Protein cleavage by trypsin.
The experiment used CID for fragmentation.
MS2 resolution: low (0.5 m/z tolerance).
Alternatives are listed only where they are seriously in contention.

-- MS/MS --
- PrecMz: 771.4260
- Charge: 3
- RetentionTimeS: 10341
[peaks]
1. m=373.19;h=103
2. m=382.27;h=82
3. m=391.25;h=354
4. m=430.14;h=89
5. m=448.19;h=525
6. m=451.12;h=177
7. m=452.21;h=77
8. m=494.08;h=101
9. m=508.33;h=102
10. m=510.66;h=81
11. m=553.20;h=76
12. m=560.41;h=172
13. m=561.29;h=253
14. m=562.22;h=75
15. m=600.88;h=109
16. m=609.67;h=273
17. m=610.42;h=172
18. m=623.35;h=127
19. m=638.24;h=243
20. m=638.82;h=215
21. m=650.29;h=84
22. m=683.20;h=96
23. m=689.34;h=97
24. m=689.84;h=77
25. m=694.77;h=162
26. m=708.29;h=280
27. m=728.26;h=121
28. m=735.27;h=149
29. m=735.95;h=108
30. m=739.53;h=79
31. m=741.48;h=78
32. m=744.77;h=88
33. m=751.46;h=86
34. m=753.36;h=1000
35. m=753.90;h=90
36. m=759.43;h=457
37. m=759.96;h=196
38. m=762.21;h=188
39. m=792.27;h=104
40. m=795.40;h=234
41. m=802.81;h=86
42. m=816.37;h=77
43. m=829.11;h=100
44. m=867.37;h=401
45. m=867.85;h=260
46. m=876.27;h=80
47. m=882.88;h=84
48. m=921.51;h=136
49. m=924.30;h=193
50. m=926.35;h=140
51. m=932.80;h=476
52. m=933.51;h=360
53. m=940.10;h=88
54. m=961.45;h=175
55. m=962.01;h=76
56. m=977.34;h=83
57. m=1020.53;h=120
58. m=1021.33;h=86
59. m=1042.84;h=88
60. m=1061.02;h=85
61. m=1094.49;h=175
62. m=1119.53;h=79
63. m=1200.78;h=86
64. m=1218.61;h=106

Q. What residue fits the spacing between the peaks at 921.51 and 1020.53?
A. Delta = 99.02; match: valine (V) (residue mass 99.07).

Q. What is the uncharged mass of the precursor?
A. 2311.256 Da, the result of (m/z minus 1.00728) times 3.

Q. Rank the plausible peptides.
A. (+304.21)-VTTLSDVVVGLESFIGSER, very high

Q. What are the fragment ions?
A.
391.25: y3
448.19: y4
561.29: y5
708.29: y6
795.40: y7
1094.49: y10
753.90: y14 2+
921.51: b6
1020.53: b7
1119.53: b8
1218.61: b9
759.43: b12 2+
932.80: b15 2+
961.45: b16 2+
373.19: y3-H2O
430.14: y4-H2O
600.88: b9-H2O 2+
867.37: b14-H2O 2+
924.30: y8 or b15-H2O 2+
562.22: y5 iso1

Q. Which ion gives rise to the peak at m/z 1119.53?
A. Peak m/z 1119.53 -> b8: the first 8 residues (VTTLSDVV), charge 1+.